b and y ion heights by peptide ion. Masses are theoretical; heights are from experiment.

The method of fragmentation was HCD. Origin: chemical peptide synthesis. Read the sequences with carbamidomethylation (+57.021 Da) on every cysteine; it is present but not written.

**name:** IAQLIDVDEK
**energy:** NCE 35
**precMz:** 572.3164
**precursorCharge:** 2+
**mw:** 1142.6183
Product m/z	relative abundance	annotation
147.113	87	y1
185.128	88	b2
276.155	60	y2
313.187	100	b3
391.182	50	y3
426.271	21	b4
480.256	5	y8^2
490.251	57	y4
605.278	89	y5
718.362	99	y6
831.446	85	y7
959.504	24	y8
1030.542	41	y9

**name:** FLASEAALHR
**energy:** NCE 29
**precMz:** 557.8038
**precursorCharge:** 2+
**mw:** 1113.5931
Product m/z	relative abundance	annotation
175.119	8	y1
261.160	43	b2
312.178	6	y2
332.197	9	b3
348.693	1	y6^2
392.209	6	y7^2
419.229	3	b4
425.262	6	y3
427.728	20	y8^2
484.270	10	y9^2
496.299	11	y4
567.336	22	y5
696.379	14	y6
783.411	40	y7
854.448	100	y8
940.489	1	b9

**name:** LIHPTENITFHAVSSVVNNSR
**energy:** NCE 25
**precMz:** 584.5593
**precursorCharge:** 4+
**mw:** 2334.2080
Product m/z	relative abundance	annotation
175.119	3	y1
227.175	12	b2
245.622	3	y4^2
262.151	4	y2
295.156	23	y5^2
364.234	10	b3
376.194	21	y3
490.237	100	y4
589.305	53	y5
652.343	4	b11^2
687.862	8	b12^2
688.374	12	y6
709.363	3	y13^2
737.396	17	b13^2
780.912	13	b14^2
805.420	10	b7
824.428	31	b15^2
873.962	18	b16^2
923.497	3	b17^2

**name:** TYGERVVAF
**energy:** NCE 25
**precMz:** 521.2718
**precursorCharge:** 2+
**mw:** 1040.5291
Product m/z	relative abundance	annotation
166.086	25	y1
237.123	100	y2
265.118	18	b2
322.140	2	b3
336.192	1	y3
353.680	2	b6^2
389.216	6	y7^2
403.214	5	b7^2
435.260	1	y4
438.732	5	b8^2
451.182	1	b4
470.748	3	y8^2
591.361	3	y5
607.283	2	b5
706.352	7	b6
720.404	3	y6
777.425	89	y7
805.420	31	b7
876.457	23	b8
940.489	5	y8

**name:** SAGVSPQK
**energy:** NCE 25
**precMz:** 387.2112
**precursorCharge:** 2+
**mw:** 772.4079
Product m/z	relative abundance	annotation
147.113	3	y1
159.076	30	b2
216.098	9	b3
230.132	1	y4^2
275.171	1	y2
279.666	1	y5^2
308.177	1	y6^2
315.166	3	b4
343.695	3	y7^2
372.224	15	y3
402.198	1	b5
459.256	27	y4
558.325	7	y5
615.346	100	y6
627.310	1	b7
686.383	6	y7

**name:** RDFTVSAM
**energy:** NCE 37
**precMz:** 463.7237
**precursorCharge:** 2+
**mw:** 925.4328
Product m/z	relative abundance	annotation
150.058	100	y1
221.095	24	y2
260.629	2	b4^2
272.135	14	b2
308.127	2	y3
419.204	12	b3
520.251	52	b4
619.320	19	b5
706.352	31	b6
777.389	9	b7

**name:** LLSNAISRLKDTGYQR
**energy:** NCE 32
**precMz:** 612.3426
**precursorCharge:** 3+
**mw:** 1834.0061
Product m/z	relative abundance	annotation
175.119	4	y1
227.175	13	b2
303.178	1	y2
314.207	2	b3
428.250	1	b4
428.256	1	b8^2
434.220	1	y7^2
466.241	1	y3
490.762	1	y8^2
499.287	2	b5
523.262	2	y4
568.812	1	y9^2
612.328	29	y10^2
624.310	15	y5
668.870	12	y11^2
704.389	11	y12^2
739.337	4	y6
761.410	15	y13^2
804.926	100	y14^2
861.468	17	y15^2
867.432	2	y7
980.516	1	y8